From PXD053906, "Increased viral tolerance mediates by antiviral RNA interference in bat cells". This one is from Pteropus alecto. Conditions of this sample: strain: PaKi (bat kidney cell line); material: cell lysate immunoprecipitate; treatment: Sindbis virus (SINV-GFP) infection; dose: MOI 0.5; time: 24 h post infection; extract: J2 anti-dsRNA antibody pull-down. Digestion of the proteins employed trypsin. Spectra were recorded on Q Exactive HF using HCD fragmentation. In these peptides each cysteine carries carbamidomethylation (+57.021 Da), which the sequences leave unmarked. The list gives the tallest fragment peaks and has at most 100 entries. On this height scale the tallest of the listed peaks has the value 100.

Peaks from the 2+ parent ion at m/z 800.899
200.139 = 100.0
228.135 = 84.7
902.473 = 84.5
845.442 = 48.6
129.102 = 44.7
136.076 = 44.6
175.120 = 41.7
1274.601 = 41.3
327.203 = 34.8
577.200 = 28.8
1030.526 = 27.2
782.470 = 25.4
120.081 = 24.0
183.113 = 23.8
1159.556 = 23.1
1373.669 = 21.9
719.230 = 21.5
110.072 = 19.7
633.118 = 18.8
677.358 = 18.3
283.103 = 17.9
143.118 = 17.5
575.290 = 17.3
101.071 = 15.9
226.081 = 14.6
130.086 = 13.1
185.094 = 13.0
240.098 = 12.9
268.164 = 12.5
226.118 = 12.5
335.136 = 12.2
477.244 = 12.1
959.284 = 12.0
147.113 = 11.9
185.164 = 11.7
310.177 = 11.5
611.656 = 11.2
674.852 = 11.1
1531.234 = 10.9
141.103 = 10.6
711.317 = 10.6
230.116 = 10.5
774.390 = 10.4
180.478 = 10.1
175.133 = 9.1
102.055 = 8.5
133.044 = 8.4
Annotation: 200.14 a2; 228.14 b2; 902.47 y9; 845.44 y8; 175.12 y1; 1274.60 y12; 327.20 b3; 1030.53 y10; 1159.56 y11; 1373.67 y13; 677.36 y6; 101.07 imm. Q; 226.12 int GPA; 477.24 y4; 310.18 b3-NH3; 102.06 imm. E
Ranking:
1. NLVDEQGPASLSSQR	99%
Mods: none | Chemical formula: C65H109N21O26 | Backbone bonds with an ion: 9 of 14 | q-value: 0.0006 | Protein's organism: Pteropus alecto | Observed mass: 1599.783 Da | Stretches of unproven order: N1-L2, P8-A9, S10-L11, S12-Q14